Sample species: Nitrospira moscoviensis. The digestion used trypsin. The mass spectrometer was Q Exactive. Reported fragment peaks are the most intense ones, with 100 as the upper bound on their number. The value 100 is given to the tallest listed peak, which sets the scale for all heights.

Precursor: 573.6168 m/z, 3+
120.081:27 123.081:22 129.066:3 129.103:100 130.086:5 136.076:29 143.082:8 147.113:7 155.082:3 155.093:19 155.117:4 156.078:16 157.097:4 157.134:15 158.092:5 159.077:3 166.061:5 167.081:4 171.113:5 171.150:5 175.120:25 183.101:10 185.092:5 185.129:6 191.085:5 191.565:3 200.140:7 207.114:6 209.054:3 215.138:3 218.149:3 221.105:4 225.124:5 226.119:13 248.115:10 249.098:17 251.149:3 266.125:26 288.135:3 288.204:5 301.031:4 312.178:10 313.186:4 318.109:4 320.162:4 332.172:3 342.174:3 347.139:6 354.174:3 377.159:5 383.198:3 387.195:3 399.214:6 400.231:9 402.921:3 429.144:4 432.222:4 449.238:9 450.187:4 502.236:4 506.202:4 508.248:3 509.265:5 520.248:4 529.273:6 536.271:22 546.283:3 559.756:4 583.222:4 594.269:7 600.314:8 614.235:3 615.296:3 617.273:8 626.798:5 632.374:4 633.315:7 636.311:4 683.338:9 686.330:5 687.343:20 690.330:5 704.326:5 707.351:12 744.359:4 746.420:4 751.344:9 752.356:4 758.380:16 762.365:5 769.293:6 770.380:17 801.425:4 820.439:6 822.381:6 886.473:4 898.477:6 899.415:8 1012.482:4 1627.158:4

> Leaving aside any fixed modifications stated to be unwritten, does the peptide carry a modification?
Negative.

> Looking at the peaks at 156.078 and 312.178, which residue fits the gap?
Delta = 156.100; match: arginine (R) (residue mass 156.101).

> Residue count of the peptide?
It contains 14 residues.

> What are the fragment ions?
y1 at 156.078; y2 at 312.178; y3 at 449.238; y3^2+ at 225.124; y4 at 536.271; y5 at 683.338; y5^2+ at 342.174; y6 at 770.380; y7 at 899.415; y8 at 1012.482; b2 at 185.129; b3 at 313.186; b6 at 707.351; b6^2+ at 354.174; b7 at 820.439; b12^2+ at 704.326; y6-H2O at 752.356; b6-NH3 at 690.330; b11-H2O^2+ at 626.798; a2 at 157.134; Imm-F at 120.081

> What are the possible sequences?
{"LAQHQELESFSHRH": "near certain"}

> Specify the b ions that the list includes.
b2, b3, b6, b7 and b12.

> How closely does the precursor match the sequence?
The calculated m/z is 573.6168, so the error is +0.1 ppm.